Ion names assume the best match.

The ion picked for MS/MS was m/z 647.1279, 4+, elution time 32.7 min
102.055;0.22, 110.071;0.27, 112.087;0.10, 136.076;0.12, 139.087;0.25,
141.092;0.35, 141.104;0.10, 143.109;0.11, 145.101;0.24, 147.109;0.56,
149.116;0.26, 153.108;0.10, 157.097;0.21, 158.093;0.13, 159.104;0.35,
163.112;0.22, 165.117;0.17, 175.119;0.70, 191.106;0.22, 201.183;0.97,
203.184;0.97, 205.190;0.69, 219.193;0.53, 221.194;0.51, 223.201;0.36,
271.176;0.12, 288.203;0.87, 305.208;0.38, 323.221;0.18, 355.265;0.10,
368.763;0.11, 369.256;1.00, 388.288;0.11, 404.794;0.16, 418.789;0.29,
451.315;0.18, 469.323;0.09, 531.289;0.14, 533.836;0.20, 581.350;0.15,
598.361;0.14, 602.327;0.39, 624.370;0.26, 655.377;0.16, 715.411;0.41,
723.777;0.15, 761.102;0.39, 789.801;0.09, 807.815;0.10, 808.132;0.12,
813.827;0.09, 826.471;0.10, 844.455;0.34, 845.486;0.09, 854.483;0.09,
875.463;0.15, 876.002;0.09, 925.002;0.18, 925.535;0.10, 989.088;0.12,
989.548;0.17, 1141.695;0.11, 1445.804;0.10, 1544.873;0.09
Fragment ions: {"175.119": "y1", "288.203": "y2", "531.289": "y4", "602.327": "y5", "715.411": "y6", "844.455": "y7", "875.463": "y12²⁺", "925.002": "y13²⁺", "369.256": "b1²⁺", "418.789": "b2²⁺", "469.323": "b3²⁺", "533.836": "b4²⁺", "598.361": "b5²⁺", "655.377": "b6²⁺", "581.350": "b7³⁺", "624.370": "b8³⁺", "158.093": "y1-NH3", "271.176": "y2-NH3", "102.055": "E immonium", "112.087": "R-NH3 immonium"}
Proposed sequence: (itraq8)-K(itraq8)VTEENK(itraq8)ELANELR
Est. probability: 99%
Theoretical neutral mass: 2584.4952 Da
Mass error: -4.9 ppm
Explained intensity: 36%
Bonds covered: 12 of 13
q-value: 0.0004
Protein match: Thrombospondin-1 (THBS1, A0A452F1G2)
Location: 348-361
Precursor neutral mass: 2584.482 Da
Order not fixed by the main ion series: N11-E12

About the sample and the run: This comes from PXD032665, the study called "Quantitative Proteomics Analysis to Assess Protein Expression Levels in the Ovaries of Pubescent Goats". Species: Capra hircus. Recorded for this sample: strain: Anhui white goat; material: ovary; itraq mix: prepubertal and pubertal ovaries. Proteins were proteolysed with trypsin. The peptides were measured on Q Exactive HF.